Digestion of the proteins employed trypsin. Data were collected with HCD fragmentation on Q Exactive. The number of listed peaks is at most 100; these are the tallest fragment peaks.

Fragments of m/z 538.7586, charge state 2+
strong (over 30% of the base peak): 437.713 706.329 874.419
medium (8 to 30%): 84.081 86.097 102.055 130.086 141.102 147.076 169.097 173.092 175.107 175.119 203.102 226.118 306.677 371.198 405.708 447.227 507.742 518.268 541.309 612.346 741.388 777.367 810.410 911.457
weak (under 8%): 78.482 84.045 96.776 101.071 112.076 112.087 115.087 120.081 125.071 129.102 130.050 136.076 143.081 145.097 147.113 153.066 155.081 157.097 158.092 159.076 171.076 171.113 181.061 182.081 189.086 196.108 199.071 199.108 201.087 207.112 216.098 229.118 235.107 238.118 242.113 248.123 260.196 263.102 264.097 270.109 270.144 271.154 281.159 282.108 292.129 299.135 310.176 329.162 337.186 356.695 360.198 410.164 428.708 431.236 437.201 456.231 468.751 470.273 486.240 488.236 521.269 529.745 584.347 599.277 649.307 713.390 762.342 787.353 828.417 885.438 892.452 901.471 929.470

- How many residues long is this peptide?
  A total of 11 residues.

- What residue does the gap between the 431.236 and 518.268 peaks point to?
  The gap comes to 87.032. The residue that fits is serine (S), residue mass 87.032.

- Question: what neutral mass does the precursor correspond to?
  The calculation (m/z − 1.00728) × 2 returns 1075.503 Da.

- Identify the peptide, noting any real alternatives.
  TTPAGMSAANR (confidence 99%)

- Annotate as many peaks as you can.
  175.119 y1 +R
360.198 y3 +AN
431.236 y4 +A
518.268 y5 +S
649.307 y6 +M
706.329 y7 +G
777.367 y8 +A
874.419 y9 +P
437.713 y9^2
488.236 y10^2 +T
203.102 b2 +TT
158.092 y1-17
428.708 y9-18^2
175.107 a2
226.118 internal PAG
270.144 internal TPA
112.087 Imm-R-17